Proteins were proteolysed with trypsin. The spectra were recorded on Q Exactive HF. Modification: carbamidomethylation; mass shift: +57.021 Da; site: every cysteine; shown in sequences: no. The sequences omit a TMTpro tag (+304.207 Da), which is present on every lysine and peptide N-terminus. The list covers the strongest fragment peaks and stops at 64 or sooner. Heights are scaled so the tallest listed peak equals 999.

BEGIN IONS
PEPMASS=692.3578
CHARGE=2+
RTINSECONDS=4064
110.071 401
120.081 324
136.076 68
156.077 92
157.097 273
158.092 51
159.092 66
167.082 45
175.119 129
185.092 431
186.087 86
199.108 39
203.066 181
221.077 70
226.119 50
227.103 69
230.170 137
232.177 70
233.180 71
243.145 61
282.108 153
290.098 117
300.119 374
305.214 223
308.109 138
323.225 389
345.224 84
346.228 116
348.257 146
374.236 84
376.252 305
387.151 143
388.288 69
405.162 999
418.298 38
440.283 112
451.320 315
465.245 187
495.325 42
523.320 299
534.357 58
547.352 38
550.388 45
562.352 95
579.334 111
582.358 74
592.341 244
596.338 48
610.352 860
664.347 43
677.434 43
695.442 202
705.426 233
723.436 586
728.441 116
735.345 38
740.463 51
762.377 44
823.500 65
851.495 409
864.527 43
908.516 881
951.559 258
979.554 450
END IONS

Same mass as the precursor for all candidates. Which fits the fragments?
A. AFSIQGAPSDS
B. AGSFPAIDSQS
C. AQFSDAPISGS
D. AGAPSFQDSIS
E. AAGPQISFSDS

A fits best.

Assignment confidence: 0.99
Peak labels:
* 221.077 = y2
* 308.109 = y3
* 405.162 = y4
* 376.252 = b1
* 523.320 = b2
* 610.352 = b3
* 723.436 = b4
* 851.495 = b5
* 908.516 = b6
* 979.554 = b7
* 203.066 = y2-H2O
* 290.098 = y3-H2O
* 387.151 = y4-H2O
* 592.341 = b3-H2O
* 705.426 = b4-H2O
* 348.257 = a1
* 495.325 = a2
* 582.358 = a3
* 695.442 = a4
* 823.500 = a5
* 951.559 = a7
* 157.097 = int. PS-CO
* 158.092 = int. QG-CO
* 167.082 = int. PS-H2O
* 185.092 = int. PS
* 186.087 = int. QG
* 226.119 = int. GAP
* 282.108 = int. PSD-H2O
* 300.119 = int. PSD
* 120.081 = imm F
* 305.214 = whole tag